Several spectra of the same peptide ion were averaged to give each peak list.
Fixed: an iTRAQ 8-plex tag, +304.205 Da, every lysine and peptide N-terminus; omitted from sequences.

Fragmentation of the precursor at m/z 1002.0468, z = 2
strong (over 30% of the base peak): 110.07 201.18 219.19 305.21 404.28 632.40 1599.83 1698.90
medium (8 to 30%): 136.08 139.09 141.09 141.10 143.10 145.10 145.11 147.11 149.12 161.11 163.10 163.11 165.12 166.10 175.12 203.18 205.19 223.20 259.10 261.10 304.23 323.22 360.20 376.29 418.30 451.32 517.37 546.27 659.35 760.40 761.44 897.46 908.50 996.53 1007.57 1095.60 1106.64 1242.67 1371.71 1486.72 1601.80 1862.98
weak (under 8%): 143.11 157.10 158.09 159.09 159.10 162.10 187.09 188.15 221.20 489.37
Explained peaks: 110.07 (imm(H)) | 158.09 (y_1-NH3) | 175.12 (y_1) | 305.21 (whole tag) | 360.20 (y_3) | 376.29 (a_1) | 404.28 (b_1) | 489.37 (a_2) | 517.37 (b_2) | 546.27 (y_5) | 632.40 (b_3) | 659.35 (y_6) | 760.40 (y_7) | 761.44 (b_4) | 897.46 (y_8) | 908.50 (b_5) | 996.53 (y_9) | 1095.60 (y_10) | 1242.67 (y_11) | 1371.71 (y_12) | 1599.83 (y_14)
Candidate peptides:
1) VLDEFVVHTLGENAR (0.99)
Mods: only the fixed ones
Chemical formula: C82[13C]7H143N24[15N]O27
Intensity explained: 47%
Protein's organism: Escherichia coli
Order not shown by the fragments: G11-E12, N13-A14

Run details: Species of origin: Escherichia coli. These are HCD spectra.